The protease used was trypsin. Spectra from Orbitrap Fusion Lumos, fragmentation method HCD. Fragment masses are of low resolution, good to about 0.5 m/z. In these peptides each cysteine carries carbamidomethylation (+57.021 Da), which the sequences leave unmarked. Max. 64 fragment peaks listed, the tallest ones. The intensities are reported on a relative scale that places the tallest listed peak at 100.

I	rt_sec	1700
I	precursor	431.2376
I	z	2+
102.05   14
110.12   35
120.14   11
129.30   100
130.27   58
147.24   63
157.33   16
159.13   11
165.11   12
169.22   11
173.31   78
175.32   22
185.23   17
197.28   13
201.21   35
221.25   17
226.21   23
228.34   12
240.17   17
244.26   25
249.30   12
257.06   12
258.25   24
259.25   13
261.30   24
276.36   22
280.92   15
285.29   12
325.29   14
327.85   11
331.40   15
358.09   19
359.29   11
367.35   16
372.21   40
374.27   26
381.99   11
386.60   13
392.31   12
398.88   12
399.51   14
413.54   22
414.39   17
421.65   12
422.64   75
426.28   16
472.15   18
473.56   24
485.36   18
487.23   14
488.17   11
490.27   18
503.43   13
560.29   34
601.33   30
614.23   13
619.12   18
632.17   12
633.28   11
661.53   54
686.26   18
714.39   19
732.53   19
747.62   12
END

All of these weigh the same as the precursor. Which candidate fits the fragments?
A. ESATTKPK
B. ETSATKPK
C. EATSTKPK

Candidate C. A count of matched b and y ions gives 7 for A, 7 for B and 12 for C.

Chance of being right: 99%
Fragment assignments: 129.30 y1-H2O, 147.24 y1, 173.31 a2, 201.21 b2, 226.21 y2-H2O, 244.26 y2, 280.92 y5++, 331.40 y6++, 372.21 y3, 422.64 prec-H2O++, 490.27 b5, 560.29 y5, 661.53 y6, 732.53 y7